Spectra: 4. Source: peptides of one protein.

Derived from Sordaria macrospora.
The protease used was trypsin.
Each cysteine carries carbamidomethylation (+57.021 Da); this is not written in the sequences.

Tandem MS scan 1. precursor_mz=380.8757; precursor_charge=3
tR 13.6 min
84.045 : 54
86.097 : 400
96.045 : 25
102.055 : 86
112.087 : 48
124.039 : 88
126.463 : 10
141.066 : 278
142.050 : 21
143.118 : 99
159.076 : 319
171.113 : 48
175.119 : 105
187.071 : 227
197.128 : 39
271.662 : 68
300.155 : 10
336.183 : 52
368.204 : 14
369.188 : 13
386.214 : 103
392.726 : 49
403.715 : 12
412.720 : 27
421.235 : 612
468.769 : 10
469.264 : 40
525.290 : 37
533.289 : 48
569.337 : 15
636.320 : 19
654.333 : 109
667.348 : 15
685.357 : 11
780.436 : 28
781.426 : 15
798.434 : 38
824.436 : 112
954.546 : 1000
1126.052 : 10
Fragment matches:
* 954.546 = y8
* 421.235 = y7++
* 86.097 = L/I immonium
* 159.076 = a2
* 187.071 = b2
* 824.436 = y7-NH3
* 654.333 = y5-NH3
* 175.119 = y1
* 386.214 = y3
* 143.118 = internal LG-CO
* 102.055 = E immonium
* 271.662 = y4++
* 84.045 = E-H2O immonium
* 336.183 = y5++
* 392.726 = y6++
* 171.113 = internal LG
* 112.087 = R-NH3 immonium
* 533.289 = y9-H2O++
* 469.264 = y8-NH3++
* 525.290 = y4-NH3
* 412.720 = y7-NH3++
* 368.204 = y3-H2O
* 369.188 = y3-NH3
* 468.769 = y8-H2O++
* 300.155 = b3
Peptide call: GELGLERPNR
Conf.: secure, 99%

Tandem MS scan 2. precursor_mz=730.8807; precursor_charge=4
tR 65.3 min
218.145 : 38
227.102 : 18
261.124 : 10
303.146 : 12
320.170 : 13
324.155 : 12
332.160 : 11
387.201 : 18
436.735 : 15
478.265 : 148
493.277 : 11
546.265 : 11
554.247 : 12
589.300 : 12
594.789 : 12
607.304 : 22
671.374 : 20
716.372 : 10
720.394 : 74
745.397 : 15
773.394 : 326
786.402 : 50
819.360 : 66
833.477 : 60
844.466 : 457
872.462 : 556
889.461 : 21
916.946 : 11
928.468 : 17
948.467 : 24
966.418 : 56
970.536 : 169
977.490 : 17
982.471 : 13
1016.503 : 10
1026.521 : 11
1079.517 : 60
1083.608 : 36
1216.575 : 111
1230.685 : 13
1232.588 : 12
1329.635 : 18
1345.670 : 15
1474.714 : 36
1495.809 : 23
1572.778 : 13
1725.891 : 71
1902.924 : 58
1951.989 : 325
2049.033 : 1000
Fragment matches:
* 2049.033 = y18
* 872.462 = b8
* 844.466 = a8
* 773.394 = b7
* 1951.989 = y17
* 970.536 = y8
* 478.265 = y4
* 720.394 = y6
* 1725.891 = y15
* 833.477 = y7
* 1083.608 = y9
* 1495.809 = y13
* 607.304 = y5
* 387.201 = b7++
* 227.102 = internal PE
* 436.735 = b8++
* 745.397 = a7
* 320.170 = b2
* 1230.685 = y10
* 554.247 = internal PPETE
* 303.146 = b2-NH3
* 589.300 = y5-H2O
* 324.155 = internal PPE
* 546.265 = b4
* 493.277 = internal HILE
* 332.160 = internal PYA
* 1016.503 = y18-NH3++
* 716.372 = b6
* 261.124 = internal PY
Peptide call: YRPEGLGVPPETEAGHFIHILEPYAK
Conf.: secure, 99%

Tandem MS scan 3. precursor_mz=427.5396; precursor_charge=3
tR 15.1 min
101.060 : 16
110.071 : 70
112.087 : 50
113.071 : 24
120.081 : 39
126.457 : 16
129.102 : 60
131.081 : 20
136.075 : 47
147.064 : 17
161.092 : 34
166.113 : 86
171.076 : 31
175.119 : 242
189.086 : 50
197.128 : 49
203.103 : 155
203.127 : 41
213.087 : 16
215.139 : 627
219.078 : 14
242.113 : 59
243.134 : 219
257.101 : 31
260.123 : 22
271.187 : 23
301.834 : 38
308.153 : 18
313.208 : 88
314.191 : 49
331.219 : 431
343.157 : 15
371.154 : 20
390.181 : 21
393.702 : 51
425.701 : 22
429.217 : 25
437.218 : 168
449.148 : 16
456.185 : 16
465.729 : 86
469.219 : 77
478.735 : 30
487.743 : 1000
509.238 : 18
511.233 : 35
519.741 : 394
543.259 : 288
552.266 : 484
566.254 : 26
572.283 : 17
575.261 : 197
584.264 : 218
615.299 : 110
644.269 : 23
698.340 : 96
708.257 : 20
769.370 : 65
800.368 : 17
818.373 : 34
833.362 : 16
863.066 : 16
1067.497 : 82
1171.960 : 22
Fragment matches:
* 487.743 = y8-CH4SO++
* 215.139 = a2
* 552.266 = y9-CH4SO++
* 331.219 = y2
* 519.741 = y8++
* 175.119 = y1
* 243.134 = b2
* 584.264 = y9++
* 575.261 = y9-H2O++
* 437.218 = y7-CH4SO++
* 615.299 = y4-NH3
* 313.208 = y2-H2O
* 166.113 = y2++
* 469.219 = y7++
* 242.113 = internal TSA-H2O
* 393.702 = y6-CH4SO++
* 189.086 = internal TS
* 112.087 = R-NH3 immonium
* 314.191 = y2-NH3
* 511.233 = y8-NH3++
* 161.092 = internal TS-CO
* 171.076 = internal TS-H2O
* 429.217 = y3-NH3
* 425.701 = y6++
* 260.123 = internal TSA
* 390.181 = y5++
* 308.153 = y4-NH3++
* 449.148 = internal M(ox)WD
* 219.078 = internal AM(ox)
Peptide call: LETSAM(ox)WDRR
Conf.: secure, 99%

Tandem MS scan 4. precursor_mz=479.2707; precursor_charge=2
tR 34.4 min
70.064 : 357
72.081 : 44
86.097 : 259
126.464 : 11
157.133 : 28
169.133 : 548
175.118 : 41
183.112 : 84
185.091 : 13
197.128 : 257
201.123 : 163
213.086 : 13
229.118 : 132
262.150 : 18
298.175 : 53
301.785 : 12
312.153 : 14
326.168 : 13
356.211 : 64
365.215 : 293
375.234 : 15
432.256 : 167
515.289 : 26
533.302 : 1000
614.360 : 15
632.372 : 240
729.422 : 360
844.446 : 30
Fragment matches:
* 533.302 = y5
* 169.133 = internal PV-CO
* 729.422 = y7
* 70.064 = P immonium
* 365.215 = y7++
* 86.097 = L/I immonium
* 197.128 = internal PV
* 632.372 = y6
* 432.256 = y4
* 201.123 = a2
* 229.118 = b2
* 356.211 = y7-H2O++
* 298.175 = a3
* 72.081 = V immonium
* 175.118 = y1
* 844.446 = y8
* 515.289 = y5-H2O
* 262.150 = y2
* 375.234 = y3
* 614.360 = y6-H2O
* 312.153 = internal DPV
* 185.091 = internal DP-CO
* 213.086 = internal DP
* 326.168 = b3
Peptide call: LDPVTGLSR
Conf.: secure, 99%

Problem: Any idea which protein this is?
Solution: Trehalase (SMACR_04377, A0A8S8ZK28).

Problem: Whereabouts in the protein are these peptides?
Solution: LDPVTGLSR (388-396), YRPEGLGVPPETEAGHFIHILEPYAK (397-422), LETSAMWDRR (517-526), GELGLERPNR (604-613).

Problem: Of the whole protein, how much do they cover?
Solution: Covered: 55 of 744 residues = 7%.